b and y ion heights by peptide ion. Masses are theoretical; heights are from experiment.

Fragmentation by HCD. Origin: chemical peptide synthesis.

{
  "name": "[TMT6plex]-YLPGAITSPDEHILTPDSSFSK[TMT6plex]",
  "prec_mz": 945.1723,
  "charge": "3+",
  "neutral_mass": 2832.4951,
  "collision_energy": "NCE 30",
  "peaks": [[376.276, 16, "y1"], [393.234, 12, "b1"], [463.308, 7, "y2"], [506.318, 28, "b2"], [610.376, 5, "y3"], [660.392, 3, "b4"], [697.408, 5, "y4"], [730.901, 3, "y11++"], [731.429, 13, "b5"], [755.891, 84, "b12++"], [784.440, 20, "y5"], [795.422, 2, "y12++"], [812.433, 37, "b13++"], [844.513, 15, "b6"], [868.975, 27, "b14++"], [899.467, 5, "y6"], [901.462, 7, "y14++"], [919.498, 14, "b15++"], [995.502, 6, "y16++"], [996.520, 100, "y7"], [1025.538, 2, "b17++"], [1032.593, 24, "b8"], [1097.568, 40, "y8"], [1164.600, 10, "y20++"], [1210.652, 46, "y9"], [1244.672, 12, "b10"], [1323.736, 18, "y10"], [1373.715, 32, "b11"], [1460.795, 2, "y11"], [1510.774, 2, "b12"]]
}

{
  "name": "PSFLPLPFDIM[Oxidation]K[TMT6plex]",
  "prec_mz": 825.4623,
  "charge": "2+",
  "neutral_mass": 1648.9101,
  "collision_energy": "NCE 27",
  "peaks": [[185.092, 8, "b2"], [332.160, 100, "b3"], [376.276, 11, "y1"], [445.245, 76, "b4"], [498.275, 47, "y6++"], [523.311, 8, "y2"], [542.297, 18, "b5"], [603.344, 45, "y8++"], [636.395, 11, "y3"], [655.381, 39, "b6"], [659.886, 21, "y9++"], [733.420, 5, "y10++"], [751.422, 8, "y4"], [898.491, 5, "y5"], [995.543, 87, "y6"], [1014.529, 5, "b9"], [1108.627, 8, "y7"], [1205.680, 92, "y8"]]
}

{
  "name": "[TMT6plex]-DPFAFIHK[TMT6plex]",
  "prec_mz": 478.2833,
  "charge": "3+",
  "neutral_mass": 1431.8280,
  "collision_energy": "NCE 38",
  "peaks": [[257.171, 76, "y2++"], [313.713, 7, "y3++"], [345.197, 41, "b1"], [376.276, 86, "y1"], [387.247, 2, "y4++"], [422.766, 2, "y5++"], [442.250, 21, "b2"], [513.335, 100, "y2"], [544.826, 3, "y7++"], [589.318, 41, "b3"], [626.419, 18, "y3"], [660.355, 97, "b4"], [773.487, 6, "y4"], [807.424, 47, "b5"], [844.524, 2, "y5"], [920.508, 7, "b6"]]
}

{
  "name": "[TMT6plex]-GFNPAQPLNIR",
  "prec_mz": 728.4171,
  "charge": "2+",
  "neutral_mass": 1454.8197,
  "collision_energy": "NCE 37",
  "peaks": [[175.119, 55, "y1"], [287.192, 35, "b1"], [288.203, 11, "y2"], [402.246, 6, "y3"], [434.260, 35, "b2"], [454.769, 1, "y8++"], [515.330, 2, "y4"], [548.303, 100, "b3"], [612.383, 41, "y5"], [645.356, 9, "b4"], [716.393, 44, "b5"], [740.441, 12, "y6"], [811.478, 12, "y7"], [844.451, 78, "b6"], [908.531, 75, "y8"], [941.504, 2, "b7"], [1022.574, 24, "y9"], [1054.588, 8, "b8"], [1168.631, 10, "b9"], [1169.643, 20, "y10"]]
}

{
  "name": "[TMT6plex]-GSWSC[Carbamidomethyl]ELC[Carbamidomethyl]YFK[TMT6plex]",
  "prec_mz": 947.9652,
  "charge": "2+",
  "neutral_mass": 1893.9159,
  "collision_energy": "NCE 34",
  "peaks": [[287.192, 29, "b1"], [374.224, 48, "b2"], [376.276, 100, "y1"], [523.344, 63, "y2"], [560.303, 40, "b3"], [647.335, 26, "b4"], [686.407, 45, "y3"], [761.357, 2, "y9++"], [807.366, 16, "b5"], [846.438, 60, "y4"], [936.408, 60, "b6"], [959.522, 33, "y5"], [1049.492, 36, "b7"], [1088.565, 14, "y6"], [1209.523, 28, "b8"], [1248.595, 14, "y7"], [1335.627, 18, "y8"], [1372.586, 15, "b9"], [1519.655, 8, "b10"], [1521.707, 5, "y9"], [1608.739, 4, "y10"]]
}

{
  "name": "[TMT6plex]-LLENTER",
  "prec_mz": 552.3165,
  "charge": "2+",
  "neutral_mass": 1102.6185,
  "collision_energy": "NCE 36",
  "peaks": [[175.119, 100, "y1"], [304.162, 7, "y2"], [343.254, 36, "b1"], [405.209, 5, "y3"], [456.338, 33, "b2"], [519.252, 36, "y4"], [585.381, 51, "b3"], [648.295, 14, "y5"], [699.424, 41, "b4"], [761.379, 42, "y6"], [800.472, 27, "b5"], [929.514, 36, "b6"]]
}

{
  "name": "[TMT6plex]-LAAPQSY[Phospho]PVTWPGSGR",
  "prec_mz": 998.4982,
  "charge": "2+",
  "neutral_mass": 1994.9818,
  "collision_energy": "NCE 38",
  "peaks": [[175.119, 10, "y1"], [232.140, 6, "y2"], [319.172, 5, "y3"], [343.254, 74, "b1"], [376.194, 5, "y4"], [414.291, 100, "b2"], [473.247, 65, "y5"], [485.328, 88, "b3"], [582.381, 1, "b4"], [659.326, 19, "y6"], [710.440, 11, "b5"], [756.338, 2, "y13++"], [760.374, 12, "y7"], [797.472, 8, "b6"], [859.442, 1, "y8"], [956.495, 21, "y9"], [1040.502, 6, "b7"], [1137.554, 1, "b8"], [1199.525, 2, "y10"], [1236.623, 1, "b9"], [1286.557, 4, "y11"], [1511.668, 16, "y13"], [1582.705, 4, "y14"], [1653.742, 4, "y15"], [1821.877, 2, "b15"]]
}

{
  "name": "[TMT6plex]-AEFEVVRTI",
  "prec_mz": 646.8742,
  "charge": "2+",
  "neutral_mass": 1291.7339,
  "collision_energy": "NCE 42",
  "peaks": [[132.102, 6, "y1"], [233.150, 13, "y2"], [301.207, 24, "b1"], [389.251, 9, "y3"], [430.250, 39, "b2"], [488.319, 5, "y4"], [530.803, 15, "b7++"], [577.318, 32, "b3"], [581.327, 4, "b8++"], [587.388, 16, "y5"], [706.361, 100, "b4"], [716.430, 4, "y6"], [805.429, 44, "b5"], [863.499, 13, "y7"], [904.498, 11, "b6"], [992.541, 5, "y8"]]
}

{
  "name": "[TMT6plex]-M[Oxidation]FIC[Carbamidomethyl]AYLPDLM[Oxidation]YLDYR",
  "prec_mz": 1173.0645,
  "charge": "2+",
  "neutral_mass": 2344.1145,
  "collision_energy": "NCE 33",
  "peaks": [[175.119, 9, "y1"], [338.182, 100, "y2"], [377.206, 14, "b1"], [453.209, 3, "y3"], [524.274, 10, "b2"], [566.293, 1, "y4"], [637.358, 10, "b3"], [729.357, 4, "y5"], [797.389, 7, "b4"], [868.426, 7, "b5"], [876.392, 2, "y6"], [989.476, 13, "y7"], [1031.489, 12, "b6"], [1104.503, 1, "y8"], [1144.573, 17, "b7"], [1201.556, 11, "y9"], [1314.640, 3, "y10"], [1356.653, 3, "b9"], [1548.740, 2, "y12"], [1708.771, 2, "y13"]]
}